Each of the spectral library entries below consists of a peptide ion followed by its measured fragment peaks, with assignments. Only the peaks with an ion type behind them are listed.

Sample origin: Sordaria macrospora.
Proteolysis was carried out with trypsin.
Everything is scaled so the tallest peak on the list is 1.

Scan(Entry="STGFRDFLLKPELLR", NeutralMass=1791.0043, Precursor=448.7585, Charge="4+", moz=np.array([627.3823,1603.9310,161.0920,530.3289,755.4780,401.2874,189.0873,175.1187,242.1856,227.1024,868.5669,378.2426,610.3545,476.2281,340.1880,1704.9724,171.0772,199.1075,609.3712,288.2023,434.7832]), RelativeIntensity=np.array([1.000,0.135,0.107,0.085,0.084,0.081,0.053,0.049,0.035,0.032,0.031,0.029,0.027,0.026,0.024,0.019,0.018,0.018,0.016,0.014,0.011]), ion=["y5","y13","a2","y4","y6","y3","b2","y1","LK internal","PE internal","y7","y6^2","y5-NH3","GFRD internal","PEL internal","y14","b2-H2O","PE-CO internal","y5-H2O","y2","y7^2"])
ID confidence: 0.99